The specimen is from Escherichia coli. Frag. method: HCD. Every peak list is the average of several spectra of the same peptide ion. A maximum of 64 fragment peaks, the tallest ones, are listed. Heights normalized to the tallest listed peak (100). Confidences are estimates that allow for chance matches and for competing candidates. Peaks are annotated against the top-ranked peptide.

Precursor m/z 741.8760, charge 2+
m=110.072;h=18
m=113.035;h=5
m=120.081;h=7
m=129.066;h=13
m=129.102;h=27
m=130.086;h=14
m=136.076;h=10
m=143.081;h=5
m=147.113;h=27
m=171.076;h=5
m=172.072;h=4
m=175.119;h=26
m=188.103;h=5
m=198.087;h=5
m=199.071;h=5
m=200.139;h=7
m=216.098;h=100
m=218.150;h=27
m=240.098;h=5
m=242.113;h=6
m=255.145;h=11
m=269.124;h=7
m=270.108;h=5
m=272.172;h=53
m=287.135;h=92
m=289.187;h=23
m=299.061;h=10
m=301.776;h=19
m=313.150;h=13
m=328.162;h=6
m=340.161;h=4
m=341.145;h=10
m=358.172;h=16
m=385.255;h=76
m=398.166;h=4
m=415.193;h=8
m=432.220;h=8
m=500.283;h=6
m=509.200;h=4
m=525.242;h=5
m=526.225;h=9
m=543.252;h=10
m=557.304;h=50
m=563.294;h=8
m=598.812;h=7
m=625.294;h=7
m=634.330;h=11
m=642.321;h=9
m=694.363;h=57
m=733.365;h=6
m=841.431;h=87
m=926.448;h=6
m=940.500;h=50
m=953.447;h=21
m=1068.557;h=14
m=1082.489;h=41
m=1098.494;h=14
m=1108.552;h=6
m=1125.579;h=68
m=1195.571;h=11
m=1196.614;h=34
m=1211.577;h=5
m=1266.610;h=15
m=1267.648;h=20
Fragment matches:
y1 175.119
y2 272.172
y3 385.255
y4 500.283
y5 557.304
y6 694.363
y7 841.431
y8 940.500
y9 1068.557
y10 1125.579
y10^2 563.294
y11 1196.614
y11^2 598.812
y12 1267.648
y12^2 634.330
b2 216.098
b3 287.135
b4 358.172
b5 415.193
b6 543.252
b7 642.321
b9 926.448
b11 1098.494
b12 1211.577
y2-NH3 255.145
y10-NH3 1108.552
b2-H2O 198.087
b2-NH3 199.071
b3-H2O 269.124
b3-NH3 270.108
b4-H2O 340.161
b4-NH3 341.145
b5-NH3 398.166
b6-H2O 525.242
b6-NH3 526.225
b7-NH3 625.294
a2 188.103
parent-NH3^2 733.365
internal AG 129.066
internal AA 143.081
internal AAGQ 328.162
internal GQVF 432.220
immonium H 110.072
immonium F 120.081
Call: TNAAGQVFHGDIPR, probability 99%
Modified residues: none
Formula: C64H99N21O20
Theoretical neutral mass: 1481.7375 Da
Backbone bonds with an ion: 12 of 13
Protein: PTS system glucose-specific EIICB component (ptsG, P69786)
Residues: 226-239
Species: Escherichia coli